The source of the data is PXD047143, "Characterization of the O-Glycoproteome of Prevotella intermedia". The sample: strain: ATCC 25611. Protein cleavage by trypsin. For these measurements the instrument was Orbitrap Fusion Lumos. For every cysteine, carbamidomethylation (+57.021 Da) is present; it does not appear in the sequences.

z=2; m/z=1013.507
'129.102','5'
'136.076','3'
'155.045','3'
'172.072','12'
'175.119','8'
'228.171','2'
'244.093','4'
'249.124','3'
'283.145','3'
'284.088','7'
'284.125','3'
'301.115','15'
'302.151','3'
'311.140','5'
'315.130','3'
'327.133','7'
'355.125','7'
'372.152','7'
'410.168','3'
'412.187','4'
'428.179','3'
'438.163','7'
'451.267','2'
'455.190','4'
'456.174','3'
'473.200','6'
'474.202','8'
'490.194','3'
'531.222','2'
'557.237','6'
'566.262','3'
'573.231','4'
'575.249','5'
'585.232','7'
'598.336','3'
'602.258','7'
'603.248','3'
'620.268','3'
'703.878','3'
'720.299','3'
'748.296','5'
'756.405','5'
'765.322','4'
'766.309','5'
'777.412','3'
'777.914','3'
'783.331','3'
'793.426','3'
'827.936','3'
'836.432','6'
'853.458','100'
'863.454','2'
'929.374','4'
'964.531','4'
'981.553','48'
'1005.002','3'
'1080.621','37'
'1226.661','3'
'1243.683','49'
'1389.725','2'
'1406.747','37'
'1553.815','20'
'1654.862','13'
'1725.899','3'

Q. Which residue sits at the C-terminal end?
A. Arginine, R.

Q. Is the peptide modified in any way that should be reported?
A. Modifications to report: none.

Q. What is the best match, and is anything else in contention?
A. GNEATFYYVKPGTFYLR 99%

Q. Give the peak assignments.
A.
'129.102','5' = ?
'136.076','3' = imm. Y
'155.045','3' = b2-NH3
'172.072','12' = b2
'175.119','8' = y1
'228.171','2' = internal VK
'244.093','4' = internal NE
'249.124','3' = internal TF
'283.145','3' = internal FY-CO
'284.088','7' = b3-NH3
'284.125','3' = ?
'301.115','15' = b3
'302.151','3' = ?
'311.140','5' = internal FY
'315.130','3' = internal NEA
'327.133','7' = internal YY
'355.125','7' = b4-NH3
'372.152','7' = b4
'410.168','3' = ?
'412.187','4' = internal TFY
'428.179','3' = ?
'438.163','7' = ?
'451.267','2' = y3
'455.190','4' = b5-H2O
'456.174','3' = b5-NH3
'473.200','6' = b5
'474.202','8' = internal FYY
'490.194','3' = ?
'531.222','2' = ?
'557.237','6' = ?
'566.262','3' = internal PGTFY
'573.231','4' = ?
'575.249','5' = internal TFYY
'585.232','7' = ?
'598.336','3' = y4
'602.258','7' = b6-H2O
'603.248','3' = ?
'620.268','3' = b6
'703.878','3' = y11^2+
'720.299','3' = ?
'748.296','5' = ?
'756.405','5' = y6
'765.322','4' = b7-H2O
'766.309','5' = b7-NH3
'777.412','3' = y12^2+
'777.914','3' = y12^2+ M+1
'783.331','3' = b7
'793.426','3' = ?
'827.936','3' = y13^2+
'836.432','6' = y7-NH3
'853.458','100' = y7
'863.454','2' = y14^2+
'929.374','4' = b8-NH3
'964.531','4' = y8-NH3
'981.553','48' = y8
'1005.002','3' = prec-NH3^2+
'1080.621','37' = y9
'1226.661','3' = y10-NH3
'1243.683','49' = y10
'1389.725','2' = y11-NH3
'1406.747','37' = y11
'1553.815','20' = y12
'1654.862','13' = y13
'1725.899','3' = y14

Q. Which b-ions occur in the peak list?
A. b2, b3, b4, b5, b6 and b7.

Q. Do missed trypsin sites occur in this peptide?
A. None were missed.

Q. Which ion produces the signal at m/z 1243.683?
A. The annotation at m/z 1243.683 is y10, which stands for the last 10 residues (YVKPGTFYLR), charge 1+.

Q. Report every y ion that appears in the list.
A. y1, y3, y4, y6, y7, y8, y9, y10, y11, y12, y13 and y14.